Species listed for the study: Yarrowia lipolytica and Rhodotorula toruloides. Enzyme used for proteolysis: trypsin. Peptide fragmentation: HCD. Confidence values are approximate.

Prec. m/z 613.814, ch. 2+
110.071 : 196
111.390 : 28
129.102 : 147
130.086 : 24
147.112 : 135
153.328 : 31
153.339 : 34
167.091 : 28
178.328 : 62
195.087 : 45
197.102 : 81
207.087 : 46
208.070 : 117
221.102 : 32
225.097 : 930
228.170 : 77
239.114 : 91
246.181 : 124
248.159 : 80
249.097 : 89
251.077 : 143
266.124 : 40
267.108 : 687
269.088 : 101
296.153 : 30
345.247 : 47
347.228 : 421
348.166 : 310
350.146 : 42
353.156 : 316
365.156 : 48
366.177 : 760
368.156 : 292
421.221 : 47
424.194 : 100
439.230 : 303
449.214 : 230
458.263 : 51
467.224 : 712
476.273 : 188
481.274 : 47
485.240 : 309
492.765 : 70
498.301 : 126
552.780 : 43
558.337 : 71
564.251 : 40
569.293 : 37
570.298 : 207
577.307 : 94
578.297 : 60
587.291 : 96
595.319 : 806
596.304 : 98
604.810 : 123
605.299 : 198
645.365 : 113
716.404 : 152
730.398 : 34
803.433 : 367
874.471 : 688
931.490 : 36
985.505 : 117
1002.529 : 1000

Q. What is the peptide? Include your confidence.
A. SHQASASGAALRA (confidence 99%)

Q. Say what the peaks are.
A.
| m/z | ion |
|---|---|
| 110.071 | imm H |
| 197.102 | a2 |
| 207.087 | b2-H2O |
| 225.097 | b2 |
| 353.156 | b3 |
| 424.194 | b4 |
| 492.765 | y11-H2O++ |
| 558.337 | y6 |
| 564.251 | b6-H2O |
| 569.293 | b12++ |
| 570.298 | y12++ |
| 604.810 | p-H2O++ |
| 605.299 | p-NH3++ |
| 645.365 | y7 |
| 716.404 | y8 |
| 803.433 | y9 |
| 874.471 | y10 |
| 985.505 | y11-NH3 |
| 1002.529 | y11 |

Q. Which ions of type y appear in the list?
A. y6, y7, y8, y9, y10, y11 and y12.

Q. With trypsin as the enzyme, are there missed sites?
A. The enzyme failed to cut after R12, giving a count of 1.

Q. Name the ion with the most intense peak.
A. m/z 1002.529: y11, the last 11 residues (QASASGAALRA), charge 1+.

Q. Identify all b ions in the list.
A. b2, b3, b4 and b12.